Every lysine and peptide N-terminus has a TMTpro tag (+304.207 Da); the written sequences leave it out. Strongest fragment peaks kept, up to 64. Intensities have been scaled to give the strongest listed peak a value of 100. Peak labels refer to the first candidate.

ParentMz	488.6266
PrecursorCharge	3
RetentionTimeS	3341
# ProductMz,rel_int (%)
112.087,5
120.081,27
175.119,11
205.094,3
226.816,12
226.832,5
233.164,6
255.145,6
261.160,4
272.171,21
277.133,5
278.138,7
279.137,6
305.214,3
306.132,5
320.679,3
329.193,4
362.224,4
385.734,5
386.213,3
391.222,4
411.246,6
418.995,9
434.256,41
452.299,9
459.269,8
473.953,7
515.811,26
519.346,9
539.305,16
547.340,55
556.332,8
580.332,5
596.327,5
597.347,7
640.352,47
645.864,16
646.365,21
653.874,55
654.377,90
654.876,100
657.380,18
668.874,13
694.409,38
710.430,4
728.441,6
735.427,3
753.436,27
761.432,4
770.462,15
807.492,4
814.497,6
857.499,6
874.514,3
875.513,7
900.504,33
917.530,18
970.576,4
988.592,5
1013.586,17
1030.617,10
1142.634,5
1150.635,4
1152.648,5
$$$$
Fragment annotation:
175.119 → y1 +R
272.171 → y2 +P
556.332 → y4 +QR
657.380 → y5 +T
329.193 → y5 2+
770.462 → y6 +L
385.734 → y6 2+
917.530 → y7 +F
459.269 → y7 2+
1030.617 → y8 +I
515.811 → y8 2+
434.256 → b1 +E
547.340 → b2 +I
694.409 → b3 +F
807.492 → b4 +L
255.145 → y2-NH3
411.246 → y3-NH3
539.305 → y4-NH3
640.352 → y5-NH3
320.679 → y5-NH3 2+
753.436 → y6-NH3
900.504 → y7-NH3
1013.586 → y8-NH3
519.346 → a2
233.164 → internal IF-CO
261.160 → internal IF
386.213 → internal TQR
112.087 → Imm-R-NH3
120.081 → Imm-F
305.214 → cleaved tag
Top hit: EIFLTQRPR, 0.99
Calculated mass: 1462.8581 Da
Error: -0.1 ppm
Explained intensity: 52%
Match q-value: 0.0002
Protein match: VWFA domain-containing protein (Bd0412, Q6MQP8)
Residues the ladder does not order: Q6-R7

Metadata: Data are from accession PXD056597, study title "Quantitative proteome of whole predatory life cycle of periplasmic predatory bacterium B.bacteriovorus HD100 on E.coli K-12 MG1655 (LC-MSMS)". Sample organism: Bdellovibrio bacteriovorus HD100. Experimental condition: strain: HD100 and K-12 MG1655; material: cell pellet; genotype: wild type; medium: Ca/HEPES buffer. Enzymatic digestion was performed using trypsin. Measurements were performed with Orbitrap Fusion Lumos as the instrument.